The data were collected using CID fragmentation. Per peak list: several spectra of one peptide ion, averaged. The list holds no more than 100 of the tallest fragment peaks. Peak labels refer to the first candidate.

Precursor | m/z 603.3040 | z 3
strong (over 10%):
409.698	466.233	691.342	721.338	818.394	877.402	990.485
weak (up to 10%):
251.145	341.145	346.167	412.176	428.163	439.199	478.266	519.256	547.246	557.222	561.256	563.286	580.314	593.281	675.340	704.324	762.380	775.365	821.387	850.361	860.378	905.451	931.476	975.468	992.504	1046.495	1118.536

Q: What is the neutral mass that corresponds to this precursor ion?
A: Take the m/z, subtract 1.00728, multiply what remains by 3, and you get 1806.890 Da.

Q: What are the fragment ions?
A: 478.266: y4, 593.281: y5, 721.338: y6, 818.394: y7, 409.698: y7²⁺, 931.476: y8, 1046.495: y9, 251.145: b2, 466.233: b4, 563.286: b5, 691.342: b6, 762.380: b7, 877.402: b8, 439.199: b8²⁺, 990.485: b9, 704.324: y6-NH3, 860.378: b8-NH3, 341.145: int(PQD), 412.176: int(PQAD)

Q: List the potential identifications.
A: LHNTPQADIPQDSFPK - 99%

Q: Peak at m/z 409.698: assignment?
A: m/z 409.698 represents y7²⁺, namely the last 7 residues (PQDSFPK), charge 2+.

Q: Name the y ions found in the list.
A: y4, y5, y6, y7, y8 and y9.

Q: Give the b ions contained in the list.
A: b2, b4, b5, b6, b7, b8 and b9.